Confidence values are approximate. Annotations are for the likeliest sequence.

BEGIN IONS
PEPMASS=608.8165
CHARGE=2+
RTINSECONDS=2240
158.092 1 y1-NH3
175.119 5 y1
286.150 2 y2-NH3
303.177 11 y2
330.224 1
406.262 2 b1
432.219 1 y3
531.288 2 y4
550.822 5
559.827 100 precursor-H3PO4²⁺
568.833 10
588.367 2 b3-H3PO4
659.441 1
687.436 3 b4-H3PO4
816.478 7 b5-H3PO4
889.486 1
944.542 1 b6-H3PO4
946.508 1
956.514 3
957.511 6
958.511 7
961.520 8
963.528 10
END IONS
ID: (tmtpro)-TLS(ph)VEQR
ID confidence: 0.95
Other candidates: none
Modifications: a TMTpro tag on the N-terminus and phosphorylation on S3
Chemical formula: C42[13C]7H87N12[15N]2O19P
Monoisotopic mass: 1215.6185 Da
Intensity explained: 72%
Cleavages seen: 5 of 6
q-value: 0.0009
Protein: E3 ubiquitin-protein ligase RNF123 (RNF123, Q5XPI4)
Protein's organism: Homo sapiens
Neutral mass: 1215.618 Da

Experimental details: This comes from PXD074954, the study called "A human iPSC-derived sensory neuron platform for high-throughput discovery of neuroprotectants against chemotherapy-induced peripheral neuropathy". The biological material was derived from Homo sapiens. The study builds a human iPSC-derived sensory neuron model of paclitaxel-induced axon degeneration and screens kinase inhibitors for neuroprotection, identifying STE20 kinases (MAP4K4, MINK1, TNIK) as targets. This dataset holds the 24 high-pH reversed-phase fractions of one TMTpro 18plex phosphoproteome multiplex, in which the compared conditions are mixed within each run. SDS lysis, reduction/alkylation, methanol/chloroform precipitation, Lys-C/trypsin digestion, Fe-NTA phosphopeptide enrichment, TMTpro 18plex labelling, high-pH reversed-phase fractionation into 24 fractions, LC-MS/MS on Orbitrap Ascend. Conditions of this sample: run type: fraction series; extract: Fe-NTA phosphopeptide enrichment; fraction: 8. The protease here was trypsin. Instrument used: Orbitrap Ascend. Fragmentation used: HCD.